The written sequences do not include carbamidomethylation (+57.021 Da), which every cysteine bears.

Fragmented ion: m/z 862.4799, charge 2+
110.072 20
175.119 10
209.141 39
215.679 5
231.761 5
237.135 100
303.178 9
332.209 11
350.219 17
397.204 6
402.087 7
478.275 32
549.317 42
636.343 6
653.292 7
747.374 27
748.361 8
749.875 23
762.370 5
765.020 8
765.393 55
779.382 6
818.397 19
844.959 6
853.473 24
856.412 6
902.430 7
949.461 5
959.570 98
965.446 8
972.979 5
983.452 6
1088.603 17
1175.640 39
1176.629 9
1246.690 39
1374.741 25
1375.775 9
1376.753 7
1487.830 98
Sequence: HVLQASEPGLFSLGLR
Confidence in the match: 90%
PTMs: none
Chemical formula: C78H126N22O22
Theoretical neutral mass: 1722.9417 Da
Matched intensity: 82%
Residues the ladder does not order: H1-V2, P8-L15
Fragment annotation:
mz,ion
175.119,y1
959.570,y9
1088.603,y10
1175.640,y11
1246.690,y12
1374.741,y13
1487.830,y14
237.135,b2
350.219,b3
478.275,b4
549.317,b5
636.343,b6
765.393,b7
332.209,b3-H2O
747.374,b7-H2O
748.361,b7-NH3
902.430,b9-NH3
209.141,a2
853.473,p-H2O++
110.072,imm H

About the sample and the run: The sample was prepared from Homo sapiens. The peptide ions were fragmented by HCD.